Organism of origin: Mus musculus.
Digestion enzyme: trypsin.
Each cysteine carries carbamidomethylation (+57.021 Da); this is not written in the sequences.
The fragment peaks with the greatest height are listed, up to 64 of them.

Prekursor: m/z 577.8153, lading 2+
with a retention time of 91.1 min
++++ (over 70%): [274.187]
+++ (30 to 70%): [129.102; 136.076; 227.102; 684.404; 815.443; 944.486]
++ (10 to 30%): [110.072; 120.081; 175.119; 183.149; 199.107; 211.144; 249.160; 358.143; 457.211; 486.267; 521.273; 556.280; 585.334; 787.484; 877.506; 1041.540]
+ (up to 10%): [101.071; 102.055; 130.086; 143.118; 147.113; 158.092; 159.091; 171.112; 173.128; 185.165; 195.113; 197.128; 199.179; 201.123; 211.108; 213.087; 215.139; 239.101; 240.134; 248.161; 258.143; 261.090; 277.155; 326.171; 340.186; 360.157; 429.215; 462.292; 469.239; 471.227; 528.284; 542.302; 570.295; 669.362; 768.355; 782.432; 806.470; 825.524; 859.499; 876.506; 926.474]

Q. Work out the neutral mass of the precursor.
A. The calculation (m/z − 1.00728) × 2 returns 1153.616 Da.

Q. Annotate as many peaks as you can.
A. 175.119 y(1) +R | 274.187 y(2) +V | 486.267 y(4) +PD | 585.334 y(5) +V | 684.404 y(6) +V | 815.443 y(7) +M | 944.486 y(8) +E | 1041.540 y(9) +P | 521.273 y(9)^2 | 211.144 b(2) +IP | 340.186 b(3) +E | 471.227 b(4) +M | 570.295 b(5) +V | 669.362 b(6) +V | 158.092 y(1)-NH3 | 469.239 y(4)-NH3 | 926.474 y(8)-H2O | 183.149 a(2) | 542.302 a(5) | 197.128 internal-VP | 199.107 internal-PE-CO | 213.087 internal-PD | 227.102 internal-PE | 261.090 internal-EM | 358.143 internal-PEM | 360.157 internal-EMV | 457.211 internal-PEMV | 556.280 internal-PEMVV | 102.055 imm(E)

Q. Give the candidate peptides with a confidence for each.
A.
#1 IPEMVVPDVR | 99%